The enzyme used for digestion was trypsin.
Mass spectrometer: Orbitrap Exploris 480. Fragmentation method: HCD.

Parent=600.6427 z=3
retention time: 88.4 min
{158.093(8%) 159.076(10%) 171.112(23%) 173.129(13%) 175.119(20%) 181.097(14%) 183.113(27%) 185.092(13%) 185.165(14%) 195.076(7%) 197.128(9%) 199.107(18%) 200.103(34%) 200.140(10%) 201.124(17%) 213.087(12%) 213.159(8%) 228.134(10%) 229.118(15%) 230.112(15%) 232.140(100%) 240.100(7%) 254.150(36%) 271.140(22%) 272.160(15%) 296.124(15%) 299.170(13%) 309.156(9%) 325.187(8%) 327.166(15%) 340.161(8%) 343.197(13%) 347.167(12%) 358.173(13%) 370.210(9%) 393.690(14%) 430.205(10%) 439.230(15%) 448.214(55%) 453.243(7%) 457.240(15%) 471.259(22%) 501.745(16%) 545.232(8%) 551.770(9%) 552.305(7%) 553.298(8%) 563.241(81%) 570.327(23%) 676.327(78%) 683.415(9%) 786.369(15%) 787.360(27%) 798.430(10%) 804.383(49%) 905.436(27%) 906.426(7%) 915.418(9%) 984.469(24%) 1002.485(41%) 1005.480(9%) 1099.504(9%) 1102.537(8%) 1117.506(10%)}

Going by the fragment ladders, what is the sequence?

For precursor m/z 600.6427 and charge 3+: neutral mass 1798.906 Da.

From the C-terminus, the y series, with water plus one proton (19.018) as its origin:
y1 175.119: +156.101 = R
y2 232.140: +57.021 = G
y3 347.167: +115.027 = D
y4 448.214: +101.047 = T
y5 563.241: +115.027 = D
y6 676.327: +113.086 = L/I
y7 804.383: +128.056 = Q
y8 905.436: +101.053 = T
y9 1002.485: +97.049 = P
y10 1117.506: +115.021 = D
Subtract the last y ion from the whole peptide (MH+): 682.41 = a gap that this step does not resolve

b series, N-terminal end first, starting from the mass of a proton (1.007):
b2 201.124: +200.117 = tentatively L/I + S, or T + V, order unknown
b3 272.160: +71.036 = A
b4 343.197: +71.037 = A
b5 471.259: +128.062 = Q
b6 570.327: +99.068 = V
b7 683.415: +113.088 = L/I
b8 798.430: +115.015 = D

These steps get as far as <gap 200.117>AAQVLDPTQLDTDGR, leaving the gaps open. Each L may be isoleucine.

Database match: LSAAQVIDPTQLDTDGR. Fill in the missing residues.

200.117 = LS (calculated 200.116)
Calculated mass 1798.906 Da; observed 1798.906 Da.

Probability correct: 0.99
Interpreted peaks: 158.093 -> y1-NH3+, 159.076 -> int(SA), 171.112 -> int(PT-CO), 173.129 -> a2+, 175.119 -> y1+, 181.097 -> int(PT-H2O), 183.113 -> b2-H2O+, 185.092 -> int(DP-CO), 185.165 -> int(VI-CO), 199.107 -> int(PT), 200.103 -> int(AQ), 200.140 -> int(QV-CO), 201.124 -> b2+, 213.087 -> int(DP), 213.159 -> int(VI), 228.134 -> int(QV), 229.118 -> int(ID), 230.112 -> int(TQ), 232.140 -> y2+, 254.150 -> b3-H2O+, 271.140 -> int(AAQ), 272.160 -> b3+, 299.170 -> int(AQV), 309.156 -> int(PTQ-H2O), 325.187 -> b4-H2O+, 327.166 -> int(PTQ), 343.197 -> b4+, 347.167 -> y3+, 358.173 -> int(SAAQ), 370.210 -> int(AAQV), 393.690 -> y7-H2O++, 430.205 -> y4-H2O+, 448.214 -> y4+, 453.243 -> b5-H2O+, 471.259 -> b5+, 501.745 -> y9++, 545.232 -> y5-H2O+, 553.298 -> b6-NH3+, 563.241 -> y5+, 570.327 -> b6+, 676.327 -> y6+, 683.415 -> b7+, 786.369 -> y7-H2O+, 787.360 -> y7-NH3+, 798.430 -> b8+, 804.383 -> y7+, 905.436 -> y8+, 984.469 -> y9-H2O+, 1002.485 -> y9+, 1099.504 -> y10-H2O+, 1117.506 -> y10+